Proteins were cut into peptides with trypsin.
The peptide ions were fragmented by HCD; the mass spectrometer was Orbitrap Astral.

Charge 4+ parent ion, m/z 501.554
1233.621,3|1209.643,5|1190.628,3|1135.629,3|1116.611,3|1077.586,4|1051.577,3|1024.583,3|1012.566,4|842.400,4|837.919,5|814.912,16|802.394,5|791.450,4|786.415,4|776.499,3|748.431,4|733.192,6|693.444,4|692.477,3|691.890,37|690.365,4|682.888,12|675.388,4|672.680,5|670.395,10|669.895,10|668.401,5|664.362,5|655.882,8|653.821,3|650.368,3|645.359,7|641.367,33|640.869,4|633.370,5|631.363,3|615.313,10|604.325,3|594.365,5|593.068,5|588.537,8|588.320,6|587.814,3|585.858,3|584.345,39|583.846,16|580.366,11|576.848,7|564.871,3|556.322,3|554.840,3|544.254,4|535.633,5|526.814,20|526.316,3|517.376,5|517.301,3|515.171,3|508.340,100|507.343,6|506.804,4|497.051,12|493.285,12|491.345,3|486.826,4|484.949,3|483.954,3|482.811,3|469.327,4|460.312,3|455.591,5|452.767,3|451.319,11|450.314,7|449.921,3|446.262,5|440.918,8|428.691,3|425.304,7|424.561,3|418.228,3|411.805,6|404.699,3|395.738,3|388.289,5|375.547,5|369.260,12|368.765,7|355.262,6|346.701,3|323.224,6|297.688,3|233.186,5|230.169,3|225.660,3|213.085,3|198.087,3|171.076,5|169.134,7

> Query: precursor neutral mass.
Subtract 1.00728 from the m/z and multiply the result by 4: 2002.187 Da.

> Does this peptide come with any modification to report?
Yes. To report: a TMTpro tag on the N-terminus, a TMTpro tag on K1 and a TMTpro tag on K10.

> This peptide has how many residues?
Length: 10 residues.

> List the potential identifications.
(+304.21)-K(+304.21)LSDDNTIGK(+304.21)
Match confidence: high

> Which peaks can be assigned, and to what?
y2 at 508.340, b5++ at 584.345, b7++ at 691.890, b6++ at 641.367, b1++ at 369.260, b7-H2O++ at 682.888, p-H2O++++ at 497.051, y1 at 451.319, p+++ at 668.401, b8++ at 748.431, b3-H2O++ at 460.312

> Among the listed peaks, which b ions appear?
b1, b5, b6, b7 and b8.

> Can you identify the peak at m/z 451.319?
m/z 451.319 is y1: the last residue (K), charge 1+.